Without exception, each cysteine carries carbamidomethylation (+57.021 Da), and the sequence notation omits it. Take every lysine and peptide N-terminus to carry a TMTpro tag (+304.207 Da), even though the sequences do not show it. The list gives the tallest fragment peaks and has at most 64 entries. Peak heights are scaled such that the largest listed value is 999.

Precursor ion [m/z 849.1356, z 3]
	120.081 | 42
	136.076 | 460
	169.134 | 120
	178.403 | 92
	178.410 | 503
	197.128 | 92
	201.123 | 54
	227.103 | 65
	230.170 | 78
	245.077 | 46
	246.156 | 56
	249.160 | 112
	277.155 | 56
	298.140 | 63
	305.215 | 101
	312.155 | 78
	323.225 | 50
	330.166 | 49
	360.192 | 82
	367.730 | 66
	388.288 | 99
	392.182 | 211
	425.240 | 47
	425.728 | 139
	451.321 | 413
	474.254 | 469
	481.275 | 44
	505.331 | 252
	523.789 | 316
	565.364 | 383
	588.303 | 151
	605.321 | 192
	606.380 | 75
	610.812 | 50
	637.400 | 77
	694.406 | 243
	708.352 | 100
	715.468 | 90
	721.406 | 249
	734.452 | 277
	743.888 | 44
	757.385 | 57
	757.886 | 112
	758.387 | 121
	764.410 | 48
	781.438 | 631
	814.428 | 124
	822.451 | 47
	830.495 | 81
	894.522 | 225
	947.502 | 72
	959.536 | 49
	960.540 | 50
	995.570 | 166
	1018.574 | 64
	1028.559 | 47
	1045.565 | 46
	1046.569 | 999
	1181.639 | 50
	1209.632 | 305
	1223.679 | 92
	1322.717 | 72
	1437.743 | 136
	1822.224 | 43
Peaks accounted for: Y immonium (136.076) | int. PV-CO (169.134) | int. PV (197.128) | int. VT (201.123) | int. EP (227.103) | int. DE (245.077) | int. YI-CO (249.160) | int. YI (277.155) | cleaved tag (305.215) | int. DLT-H2O (312.155) | int. DLT (330.166) | int. PVY (360.192) | int. YID (392.182) | y1 (451.321) | b2 (505.331) | y2 (565.364) | int. PVYID (588.303) | b3 (606.380) | y3 (694.406) | b4 (721.406) | y4-NH3 (764.410) | y4 (781.438) | y5 (894.522) | b6 (947.502) | y6 (995.570) | a7 (1018.574) | b7-H2O (1028.559) | b7 (1046.569) | a8 (1181.639) | b8 (1209.632) | y8 (1223.679) | b9 (1322.717) | b10 (1437.743)
Plausible peptides: {"TVTDEPVYIDLTLSENK": "99%"}
Theoretical neutral mass: 2544.3820 Da
Precursor error: +1.2 ppm
Backbone bonds with an ion: 14 of 16
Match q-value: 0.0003
Protein: WD repeat-containing protein 43 (WDR43, Q15061)
Position in protein: 265-281
Protein's organism: Homo sapiens
Observed mass: 2544.385 Da
Cleavage: one end was not made by the enzyme
Order not shown by the fragments: T1-V2, E5-P6

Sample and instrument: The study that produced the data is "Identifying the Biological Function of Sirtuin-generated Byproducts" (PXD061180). In terms of species, the sample is from Homo sapiens. Recorded for this sample: strain: HCT116; material: cell lysate; extract: soluble fraction after 48-58 °C heat gradient; multiplexed treatments: water control, O-acetyl-ADP-ribose, ADP-ribose, nicotinamide, NAD, AMP (1 mM each). Proteins were digested with trypsin. The spectra come from Orbitrap Fusion Lumos, and fragmentation was by HCD.